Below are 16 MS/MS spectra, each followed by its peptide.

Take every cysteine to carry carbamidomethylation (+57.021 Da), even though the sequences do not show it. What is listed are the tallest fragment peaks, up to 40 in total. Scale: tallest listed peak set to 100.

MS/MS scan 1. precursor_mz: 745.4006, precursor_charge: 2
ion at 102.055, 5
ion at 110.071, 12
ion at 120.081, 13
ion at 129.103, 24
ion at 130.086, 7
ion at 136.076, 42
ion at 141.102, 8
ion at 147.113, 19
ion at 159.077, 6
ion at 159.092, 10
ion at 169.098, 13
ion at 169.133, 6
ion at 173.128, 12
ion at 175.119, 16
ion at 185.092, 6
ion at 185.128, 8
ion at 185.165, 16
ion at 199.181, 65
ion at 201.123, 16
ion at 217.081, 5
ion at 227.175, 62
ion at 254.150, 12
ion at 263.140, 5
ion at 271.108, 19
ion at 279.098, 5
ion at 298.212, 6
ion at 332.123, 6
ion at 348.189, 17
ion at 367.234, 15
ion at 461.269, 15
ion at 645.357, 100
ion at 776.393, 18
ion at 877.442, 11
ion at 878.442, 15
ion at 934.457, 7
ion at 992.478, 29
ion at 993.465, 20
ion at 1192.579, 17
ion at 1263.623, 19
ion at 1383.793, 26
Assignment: ILASIDTMPSIGSGK (prob. 99%)
Modified residues: none; Formula: C64H112N16O22S; Calculated monoisotopic mass: 1488.7858 Da; Residues whose order the peaks leave open: S4-I5, P9-S10, G12-G14
Fragment ions:
ion	m/z
y7+	645.357
a2+	199.181
b2+	227.175
y10+	992.478
y1-H2O+	129.103
y1+	147.113
y13+	1263.623
y8+	776.393
y12+	1192.579
y4+	348.189
internal-SI	201.123
y5+	461.269
b4-H2O+	367.234
internal-SI-CO	173.128
y9+	877.442
internal-LA	185.128
y1-NH3+	130.086
internal-PS	185.092
internal-AS	159.077
b3+	298.212
internal-DT	217.081

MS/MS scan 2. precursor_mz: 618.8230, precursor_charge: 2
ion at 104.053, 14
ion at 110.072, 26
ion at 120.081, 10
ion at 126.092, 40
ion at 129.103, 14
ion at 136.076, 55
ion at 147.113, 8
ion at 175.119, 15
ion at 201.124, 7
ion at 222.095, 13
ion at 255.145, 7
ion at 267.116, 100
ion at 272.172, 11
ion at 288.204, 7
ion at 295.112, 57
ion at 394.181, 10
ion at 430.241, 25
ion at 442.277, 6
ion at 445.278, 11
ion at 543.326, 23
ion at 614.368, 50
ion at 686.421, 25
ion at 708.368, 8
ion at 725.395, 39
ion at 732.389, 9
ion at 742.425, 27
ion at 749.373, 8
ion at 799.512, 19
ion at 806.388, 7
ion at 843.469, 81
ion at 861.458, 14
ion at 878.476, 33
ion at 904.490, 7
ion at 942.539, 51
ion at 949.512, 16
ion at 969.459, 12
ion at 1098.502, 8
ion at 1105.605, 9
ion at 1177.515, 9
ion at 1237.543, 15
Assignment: MYVTQAIGTPR (prob. 99%)
Modified residues: none; Formula: C54H89N15O16S; Calculated monoisotopic mass: 1235.6332 Da; Residues whose order the peaks leave open: G8-T9
Fragment ions:
ion	m/z
a2+	267.116
y8+	843.469
b2+	295.112
imm(Y)	136.076
y9+	942.539
y6+	614.368
y7-NH3+	725.395
y7+	742.425
y4+	430.241
y5+	543.326
y1+	175.119
imm(M)	104.053
y2+	272.172
b3+	394.181
y10+	1105.605
internal-VT	201.124
y2-NH3+	255.145

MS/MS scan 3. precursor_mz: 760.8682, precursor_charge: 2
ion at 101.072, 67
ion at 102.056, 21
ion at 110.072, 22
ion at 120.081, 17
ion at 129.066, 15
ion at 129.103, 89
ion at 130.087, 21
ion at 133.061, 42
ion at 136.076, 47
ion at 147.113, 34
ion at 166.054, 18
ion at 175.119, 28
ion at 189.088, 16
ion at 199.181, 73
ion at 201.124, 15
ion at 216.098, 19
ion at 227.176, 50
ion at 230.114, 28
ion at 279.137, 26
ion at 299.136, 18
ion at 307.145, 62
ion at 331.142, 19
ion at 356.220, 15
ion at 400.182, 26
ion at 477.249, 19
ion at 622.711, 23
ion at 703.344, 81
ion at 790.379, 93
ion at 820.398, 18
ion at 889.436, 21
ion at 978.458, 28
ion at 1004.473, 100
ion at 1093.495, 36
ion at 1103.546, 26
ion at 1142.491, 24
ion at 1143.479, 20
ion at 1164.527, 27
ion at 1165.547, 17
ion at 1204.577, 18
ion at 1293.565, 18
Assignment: TSQTVDVSPEGLCK (prob. 99%)
Modified residues: only the fixed ones; Formula: C62H105N17O25S; Calculated monoisotopic mass: 1519.7188 Da; Residues whose order the peaks leave open: T1-S2, P9-E10, G11-L12
Fragment ions:
ion	m/z
y9+	1004.473
y7+	790.379
y1-H2O+	129.103
y6+	703.344
imm(Q)	101.072
y2+	307.145
y1+	147.113
b4-H2O+	400.182
y10+	1103.546
y8+	889.436
y1-NH3+	130.087
imm(E)	102.056
y4+	477.249
internal-GLC	331.142
y11+	1204.577
b3-H2O+	299.136
b2+	189.088

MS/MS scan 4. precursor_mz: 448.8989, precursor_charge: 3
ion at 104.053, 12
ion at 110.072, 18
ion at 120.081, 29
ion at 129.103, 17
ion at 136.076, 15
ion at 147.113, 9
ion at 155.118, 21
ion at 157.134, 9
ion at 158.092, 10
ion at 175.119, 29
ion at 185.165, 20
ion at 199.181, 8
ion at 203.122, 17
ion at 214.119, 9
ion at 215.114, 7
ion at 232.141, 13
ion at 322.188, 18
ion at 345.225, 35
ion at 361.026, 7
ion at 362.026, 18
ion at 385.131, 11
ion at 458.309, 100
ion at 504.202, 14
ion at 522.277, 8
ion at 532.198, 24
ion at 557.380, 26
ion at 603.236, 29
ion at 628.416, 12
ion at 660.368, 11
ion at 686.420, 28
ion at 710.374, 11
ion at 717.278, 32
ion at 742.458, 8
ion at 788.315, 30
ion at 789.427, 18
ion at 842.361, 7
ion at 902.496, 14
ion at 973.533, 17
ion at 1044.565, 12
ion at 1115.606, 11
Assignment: HSCFANAVLLGR (prob. 99%)
Modified residues: only the fixed ones; Formula: C58H93N19O16S; Calculated monoisotopic mass: 1343.6768 Da; Residues whose order the peaks leave open: H1-C3
Fragment ions:
ion	m/z
y4+	458.309
y3+	345.225
b6+	717.278
b7+	788.315
y1+	175.119
b5+	603.236
imm(F)	120.081
y5+	557.380
b4+	532.198
imm(H)	110.072
a4+	504.202
y2+	232.141
y6+	628.416
b3+	385.131
y1-NH3+	158.092
y7+	742.458
y2-NH3+	215.114

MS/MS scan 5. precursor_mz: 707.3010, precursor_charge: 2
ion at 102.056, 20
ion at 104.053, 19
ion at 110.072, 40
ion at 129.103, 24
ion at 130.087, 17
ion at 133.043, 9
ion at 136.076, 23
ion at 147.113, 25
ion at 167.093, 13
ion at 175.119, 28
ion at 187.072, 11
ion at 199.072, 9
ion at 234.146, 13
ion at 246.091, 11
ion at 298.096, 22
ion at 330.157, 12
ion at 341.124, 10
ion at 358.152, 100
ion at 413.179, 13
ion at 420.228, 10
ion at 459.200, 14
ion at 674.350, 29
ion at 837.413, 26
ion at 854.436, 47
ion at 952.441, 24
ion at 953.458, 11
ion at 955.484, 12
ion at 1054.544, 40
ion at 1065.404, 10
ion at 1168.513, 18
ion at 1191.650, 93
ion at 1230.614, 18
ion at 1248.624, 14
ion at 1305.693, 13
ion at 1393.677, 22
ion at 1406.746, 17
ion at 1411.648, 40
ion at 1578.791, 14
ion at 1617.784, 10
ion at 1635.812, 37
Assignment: MNSEDYGELAER (prob. 90%)
Modified residues: none; Formula: C57H88N16O24S; Calculated monoisotopic mass: 1412.5878 Da; Residues whose order the peaks leave open: M1-N2, S3-E4, G7-E11
Fragment ions:
ion	m/z
y6+	674.350
y1+	175.119
y7+	837.413
y8+	952.441
imm(Y)	136.076
imm(E)	102.056
imm(M)	104.053
y10+	1168.513
b2+	246.091

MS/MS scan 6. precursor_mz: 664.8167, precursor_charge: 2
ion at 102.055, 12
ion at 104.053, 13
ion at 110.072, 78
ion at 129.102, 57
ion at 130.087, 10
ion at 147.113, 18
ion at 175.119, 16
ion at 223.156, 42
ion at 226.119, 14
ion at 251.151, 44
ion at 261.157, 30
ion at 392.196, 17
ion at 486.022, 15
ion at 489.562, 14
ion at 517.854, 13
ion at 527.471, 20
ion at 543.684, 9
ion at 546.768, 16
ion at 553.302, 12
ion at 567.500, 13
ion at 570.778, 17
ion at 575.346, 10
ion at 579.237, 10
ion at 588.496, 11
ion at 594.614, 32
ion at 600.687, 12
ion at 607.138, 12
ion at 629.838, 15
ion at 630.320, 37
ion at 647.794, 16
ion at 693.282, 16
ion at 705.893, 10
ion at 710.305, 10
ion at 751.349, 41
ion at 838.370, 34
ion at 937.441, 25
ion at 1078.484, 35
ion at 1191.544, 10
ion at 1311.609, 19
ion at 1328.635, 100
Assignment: HLDNTEQVMNK (prob. 99%)
Modified residues: none; Formula: C54H89N17O20S; Calculated monoisotopic mass: 1327.6190 Da; Residues whose order the peaks leave open: H1-L2, D3-E6
Fragment ions:
ion	m/z
parent+	1328.635
imm(H)	110.072
y1-H2O+	129.102
b2+	251.151
a2+	223.156
y9+	1078.484
b7+	838.370
y2+	261.157
b8+	937.441
y1+	147.113
y3+	392.196
b6-NH3+	693.282
imm(M)	104.053
imm(E)	102.055
b6+	710.305
y1-NH3+	130.087

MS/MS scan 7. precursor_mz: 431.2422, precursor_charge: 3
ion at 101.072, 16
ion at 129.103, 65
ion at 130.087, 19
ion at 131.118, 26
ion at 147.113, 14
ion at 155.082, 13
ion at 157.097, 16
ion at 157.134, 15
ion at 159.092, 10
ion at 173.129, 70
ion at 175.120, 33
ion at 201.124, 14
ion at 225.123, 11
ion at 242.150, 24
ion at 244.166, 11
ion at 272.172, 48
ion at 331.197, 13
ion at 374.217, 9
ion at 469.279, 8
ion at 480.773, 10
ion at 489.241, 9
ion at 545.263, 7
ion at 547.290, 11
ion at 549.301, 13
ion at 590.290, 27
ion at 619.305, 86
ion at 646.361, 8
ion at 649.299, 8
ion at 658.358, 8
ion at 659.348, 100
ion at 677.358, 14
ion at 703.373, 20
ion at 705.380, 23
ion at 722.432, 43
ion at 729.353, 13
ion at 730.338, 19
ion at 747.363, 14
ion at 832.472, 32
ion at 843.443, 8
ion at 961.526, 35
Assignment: EALQQPRPPQK (prob. 90%)
Modified residues: none; Formula: C56H94N18O17; Calculated monoisotopic mass: 1290.7044 Da; Residues whose order the peaks leave open: E1-Q5, P6-R7, P8-Q10
Fragment ions:
ion	m/z
y1-H2O+	129.103
y6+	722.432
y8-NH3+	961.526
y1-NH3+	130.087
imm(Q)	101.072
y1+	147.113
y4+	469.279
parent++	646.361

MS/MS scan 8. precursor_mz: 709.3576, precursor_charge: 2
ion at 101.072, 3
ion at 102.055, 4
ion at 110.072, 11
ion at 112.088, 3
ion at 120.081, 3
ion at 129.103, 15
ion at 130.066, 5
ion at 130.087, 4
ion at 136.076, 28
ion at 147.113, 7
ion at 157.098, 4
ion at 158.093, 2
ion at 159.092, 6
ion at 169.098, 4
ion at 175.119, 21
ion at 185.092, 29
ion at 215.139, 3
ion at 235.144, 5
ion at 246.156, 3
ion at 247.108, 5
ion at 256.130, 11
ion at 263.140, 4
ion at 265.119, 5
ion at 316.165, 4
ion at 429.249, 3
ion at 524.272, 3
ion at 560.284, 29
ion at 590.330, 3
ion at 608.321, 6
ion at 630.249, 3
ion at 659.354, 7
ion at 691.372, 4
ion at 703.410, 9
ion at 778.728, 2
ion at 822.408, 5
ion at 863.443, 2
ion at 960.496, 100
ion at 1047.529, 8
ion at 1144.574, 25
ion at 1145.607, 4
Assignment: TTAPSPCLSGAVTR (prob. 99%)
Modified residues: only the fixed ones; Formula: C58H100N18O21S; Calculated monoisotopic mass: 1416.7031 Da; Residues whose order the peaks leave open: S9-T13
Fragment ions:
ion	m/z
y9+	960.496
b2-H2O+	185.092
y11+	1144.574
y1+	175.119
b3-H2O+	256.130
y7+	703.410
y10+	1047.529
y12++	608.321
internal-AP	169.098
y10++	524.272
imm(R-NH3)	112.088
y4-NH3+	429.249
y6+	590.330
y8+	863.443
y1-NH3+	158.093

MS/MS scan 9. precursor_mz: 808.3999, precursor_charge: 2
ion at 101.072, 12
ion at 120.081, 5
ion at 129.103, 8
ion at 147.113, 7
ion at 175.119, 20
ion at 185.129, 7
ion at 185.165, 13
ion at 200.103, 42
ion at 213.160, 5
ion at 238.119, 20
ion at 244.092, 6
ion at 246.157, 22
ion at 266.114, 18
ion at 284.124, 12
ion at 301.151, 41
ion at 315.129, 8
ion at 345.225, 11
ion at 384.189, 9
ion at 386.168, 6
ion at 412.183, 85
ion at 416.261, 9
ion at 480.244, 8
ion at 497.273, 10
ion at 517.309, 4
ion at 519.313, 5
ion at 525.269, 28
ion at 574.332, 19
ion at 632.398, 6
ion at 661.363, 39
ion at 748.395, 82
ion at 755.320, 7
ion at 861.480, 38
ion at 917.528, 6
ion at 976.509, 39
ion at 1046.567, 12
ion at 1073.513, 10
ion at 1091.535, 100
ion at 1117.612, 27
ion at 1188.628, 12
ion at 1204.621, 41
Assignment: (-17.03)-QTAQIDDLSSGTAVAR (prob. 99%)
Modified residues: cyclisation to pyroglutamate on the N-terminus; Formula: C66H110N20O27; Calculated monoisotopic mass: 1614.7849 Da; Residues whose order the peaks leave open: Q1-A3
Fragment ions:
ion	m/z
y11+	1091.535
b4+	412.183
y8+	748.395
internal-AQ	200.103
internal-TAQ	301.151
y12+	1204.621
y7+	661.363
y10+	976.509
y9+	861.480
b5+	525.269
y2+	246.157
y1+	175.119
y6+	574.332
b3-H2O+	266.114
imm(Q)	101.072
b3+	284.124
y3+	345.225
a5+	497.273
a4+	384.189
y4+	416.261
y10-NH3++	480.244
b7+	755.320
y5+	517.309

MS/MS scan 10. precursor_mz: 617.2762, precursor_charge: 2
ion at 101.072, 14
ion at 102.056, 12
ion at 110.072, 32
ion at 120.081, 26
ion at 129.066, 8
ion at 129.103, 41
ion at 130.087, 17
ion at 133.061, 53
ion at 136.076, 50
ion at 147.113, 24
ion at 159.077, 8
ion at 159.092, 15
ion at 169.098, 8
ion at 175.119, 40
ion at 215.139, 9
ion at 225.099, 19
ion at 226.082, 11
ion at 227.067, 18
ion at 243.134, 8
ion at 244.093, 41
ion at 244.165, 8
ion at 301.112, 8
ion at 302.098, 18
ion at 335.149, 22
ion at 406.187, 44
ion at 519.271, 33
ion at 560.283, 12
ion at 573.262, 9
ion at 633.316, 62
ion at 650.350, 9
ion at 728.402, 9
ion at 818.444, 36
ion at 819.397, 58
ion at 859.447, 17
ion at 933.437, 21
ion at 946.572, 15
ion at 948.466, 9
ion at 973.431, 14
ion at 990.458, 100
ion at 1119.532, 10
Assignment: DQGNWNLACR (prob. 99%)
Modified residues: only the fixed ones; Formula: C50H76N18O17S; Calculated monoisotopic mass: 1232.5357 Da; Residues whose order the peaks leave open: D1-Q2
Fragment ions:
ion	m/z
y8+	990.458
y5+	633.316
y6+	819.397
y3+	406.187
b2+	244.093
y1+	175.119
y4+	519.271
y2+	335.149
y7+	933.437
b2-NH3+	227.067
imm(W)	159.092
imm(Q)	101.072
y8-NH3+	973.431
b2-H2O+	226.082
b3+	301.112

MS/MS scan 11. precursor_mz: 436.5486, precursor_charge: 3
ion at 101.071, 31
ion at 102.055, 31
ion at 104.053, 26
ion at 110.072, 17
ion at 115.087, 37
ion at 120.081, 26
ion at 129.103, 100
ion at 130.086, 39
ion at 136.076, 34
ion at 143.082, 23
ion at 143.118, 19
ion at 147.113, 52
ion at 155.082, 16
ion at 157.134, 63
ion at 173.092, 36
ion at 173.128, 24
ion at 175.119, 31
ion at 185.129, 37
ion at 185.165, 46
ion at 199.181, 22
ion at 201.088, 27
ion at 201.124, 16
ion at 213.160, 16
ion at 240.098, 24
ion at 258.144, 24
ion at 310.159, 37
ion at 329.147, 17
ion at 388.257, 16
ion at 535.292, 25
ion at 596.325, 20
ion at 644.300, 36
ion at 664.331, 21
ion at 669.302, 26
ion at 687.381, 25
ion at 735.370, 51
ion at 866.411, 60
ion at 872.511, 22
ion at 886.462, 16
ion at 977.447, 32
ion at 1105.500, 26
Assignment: LAEQMAEMKEK (prob. 99%)
Modified residues: none; Formula: C54H94N14O19S2; Calculated monoisotopic mass: 1306.6261 Da; Residues whose order the peaks leave open: L1-A2, E3-Q4, M8-E10
Fragment ions:
ion	m/z
y1-H2O+	129.103
a2+	157.134
y7+	866.411
y1+	147.113
y6+	735.370
y1-NH3+	130.086
b2+	185.129
b6+	644.300
y8-NH3+	977.447
imm(E)	102.055
imm(Q)	101.071
y9-H2O+	1105.500
imm(M)	104.053
y4+	535.292
y2-H2O+	258.144
y5+	664.331
internal-AEQ	329.147

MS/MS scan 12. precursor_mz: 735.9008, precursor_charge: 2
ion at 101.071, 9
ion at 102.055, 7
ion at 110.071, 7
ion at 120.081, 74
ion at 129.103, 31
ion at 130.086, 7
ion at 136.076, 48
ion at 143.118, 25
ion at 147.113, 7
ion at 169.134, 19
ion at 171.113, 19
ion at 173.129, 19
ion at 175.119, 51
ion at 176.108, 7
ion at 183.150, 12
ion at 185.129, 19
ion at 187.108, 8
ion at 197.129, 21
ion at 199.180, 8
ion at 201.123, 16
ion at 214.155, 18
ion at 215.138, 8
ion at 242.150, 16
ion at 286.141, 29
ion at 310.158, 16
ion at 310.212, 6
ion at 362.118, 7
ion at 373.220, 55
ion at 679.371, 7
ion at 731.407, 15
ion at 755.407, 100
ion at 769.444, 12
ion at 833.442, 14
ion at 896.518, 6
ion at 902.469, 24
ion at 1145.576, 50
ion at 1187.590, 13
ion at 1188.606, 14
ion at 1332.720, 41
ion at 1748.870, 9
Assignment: GLIGDLFPGLDPTR (prob. 90%)
Modified residues: none; Formula: C67H107N17O20; Calculated monoisotopic mass: 1469.7878 Da; Residues whose order the peaks leave open: G1-L2, G4-L6, P8-D11, P12-T13
Fragment ions:
ion	m/z
y7+	755.407
imm(F)	120.081
y3+	373.220
y1+	175.119
internal-IGD	286.141
a2+	143.118
y8+	902.469
b2+	171.113
y11+	1187.590

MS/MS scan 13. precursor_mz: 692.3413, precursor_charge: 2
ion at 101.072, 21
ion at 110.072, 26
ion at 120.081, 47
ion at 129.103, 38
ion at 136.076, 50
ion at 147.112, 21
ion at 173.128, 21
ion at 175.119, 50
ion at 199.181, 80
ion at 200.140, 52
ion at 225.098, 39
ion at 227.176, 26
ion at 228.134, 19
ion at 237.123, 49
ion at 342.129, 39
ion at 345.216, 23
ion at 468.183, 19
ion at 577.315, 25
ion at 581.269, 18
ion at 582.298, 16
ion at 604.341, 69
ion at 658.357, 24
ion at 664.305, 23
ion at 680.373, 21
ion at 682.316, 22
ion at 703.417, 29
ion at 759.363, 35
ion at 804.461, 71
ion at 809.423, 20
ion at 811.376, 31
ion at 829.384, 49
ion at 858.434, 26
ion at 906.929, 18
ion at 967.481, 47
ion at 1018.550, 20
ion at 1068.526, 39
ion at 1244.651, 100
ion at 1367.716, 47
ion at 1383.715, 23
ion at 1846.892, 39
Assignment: SDITSAEAASYLR (prob. 90%)
Modified residues: none; Formula: C58H94N16O23; Calculated monoisotopic mass: 1382.6678 Da; Residues whose order the peaks leave open: S1-I3, S5-A6, A8-L12
Fragment ions:
ion	m/z
imm(Y)	136.076
y1+	175.119
y9+	967.481
y10+	1068.526
y6+	680.373
y7+	809.423
y11-H2O++	582.298

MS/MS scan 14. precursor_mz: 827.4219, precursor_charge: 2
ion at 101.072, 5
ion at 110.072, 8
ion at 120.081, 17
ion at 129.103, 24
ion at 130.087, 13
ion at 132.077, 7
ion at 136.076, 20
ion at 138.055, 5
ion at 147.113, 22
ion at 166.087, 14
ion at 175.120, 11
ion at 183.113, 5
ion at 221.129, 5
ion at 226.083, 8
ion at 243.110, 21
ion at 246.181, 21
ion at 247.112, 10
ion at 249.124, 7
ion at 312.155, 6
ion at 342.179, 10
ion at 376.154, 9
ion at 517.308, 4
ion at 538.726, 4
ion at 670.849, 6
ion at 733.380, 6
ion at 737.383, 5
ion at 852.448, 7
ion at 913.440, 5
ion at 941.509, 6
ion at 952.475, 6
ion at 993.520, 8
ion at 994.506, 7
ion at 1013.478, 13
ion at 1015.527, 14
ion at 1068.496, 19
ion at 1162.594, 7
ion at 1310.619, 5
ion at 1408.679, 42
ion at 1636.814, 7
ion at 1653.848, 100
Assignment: RLVQGPNSYFMDVK (prob. 90%)
Modified residues: none; Formula: C74H116N20O21S; Calculated monoisotopic mass: 1652.8345 Da; Residues whose order the peaks leave open: R1-Y9, M11-D12
Fragment ions:
ion	m/z
parent+	1653.848
b12+	1408.679
y1-H2O+	129.103
y1+	147.113
y2+	246.181
imm(Y)	136.076
imm(F)	120.081
b9+	1015.527
y1-NH3+	130.087
b10+	1162.594
imm(Q)	101.072

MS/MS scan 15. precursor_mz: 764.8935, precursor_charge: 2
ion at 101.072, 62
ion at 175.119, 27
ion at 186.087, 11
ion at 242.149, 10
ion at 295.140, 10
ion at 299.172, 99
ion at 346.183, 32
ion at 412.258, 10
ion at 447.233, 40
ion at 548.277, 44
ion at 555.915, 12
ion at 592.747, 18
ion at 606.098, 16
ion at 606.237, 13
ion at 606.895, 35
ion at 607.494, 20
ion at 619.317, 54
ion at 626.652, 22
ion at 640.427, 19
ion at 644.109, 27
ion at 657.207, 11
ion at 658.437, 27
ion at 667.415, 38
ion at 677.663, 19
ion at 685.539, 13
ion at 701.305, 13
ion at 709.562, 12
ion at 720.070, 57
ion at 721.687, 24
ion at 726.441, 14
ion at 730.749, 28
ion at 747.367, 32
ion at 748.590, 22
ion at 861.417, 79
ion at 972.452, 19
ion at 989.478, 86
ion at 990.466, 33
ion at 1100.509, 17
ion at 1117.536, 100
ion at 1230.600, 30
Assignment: LGQLQQNQATTGGGR (prob. 99%)
Modified residues: none; Formula: C61H105N23O23; Calculated monoisotopic mass: 1527.7754 Da; Residues whose order the peaks leave open: L1-Q3
Fragment ions:
ion	m/z
y11+	1117.536
b3+	299.172
y10+	989.478
y9+	861.417
imm(Q)	101.072
y7+	619.317
y6+	548.277
y5+	447.233
y4+	346.183
y8+	747.367
y1+	175.119
y10-NH3+	972.452
y11-NH3+	1100.509
internal-GQ	186.087
b4+	412.258
internal-QL	242.149

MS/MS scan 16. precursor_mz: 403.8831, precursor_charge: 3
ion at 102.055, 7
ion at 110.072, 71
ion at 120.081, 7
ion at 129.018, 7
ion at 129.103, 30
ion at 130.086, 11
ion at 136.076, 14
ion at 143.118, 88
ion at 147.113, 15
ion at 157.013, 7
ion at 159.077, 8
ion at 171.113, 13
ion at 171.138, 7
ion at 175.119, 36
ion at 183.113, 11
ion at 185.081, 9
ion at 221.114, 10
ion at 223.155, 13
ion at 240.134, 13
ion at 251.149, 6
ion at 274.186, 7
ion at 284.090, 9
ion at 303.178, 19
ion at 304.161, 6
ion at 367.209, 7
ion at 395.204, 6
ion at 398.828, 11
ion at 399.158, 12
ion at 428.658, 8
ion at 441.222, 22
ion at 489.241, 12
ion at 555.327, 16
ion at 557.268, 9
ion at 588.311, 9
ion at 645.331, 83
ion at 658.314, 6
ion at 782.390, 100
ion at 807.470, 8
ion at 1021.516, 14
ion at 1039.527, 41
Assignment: AVGTVHGVGEQR (prob. 99%)
Modified residues: none; Formula: C50H84N18O17; Calculated monoisotopic mass: 1208.6262 Da; Residues whose order the peaks leave open: A1-V2, G3-V5, G9-E10
Fragment ions:
ion	m/z
y7+	782.390
a2+	143.118
y6+	645.331
imm(H)	110.072
y10+	1039.527
y1+	175.119
y2+	303.178
y10-H2O+	1021.516
b2+	171.113
y4+	489.241
y5+	588.311
internal-GT	159.077
imm(E)	102.055
internal-GTVH	395.204

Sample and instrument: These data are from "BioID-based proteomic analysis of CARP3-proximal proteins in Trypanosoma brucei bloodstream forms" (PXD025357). The sample material stems from Trypanosoma brucei. The study asks which proteins lie close to the flagellar tip protein CARP3, which is needed for social motility and tsetse fly salivary gland colonization in Trypanosoma brucei. Digestion protease: trypsin. MS used: Q Exactive. The peak lists were processed by MaxQuant, which moves fragments of known charge to their 1+ m/z.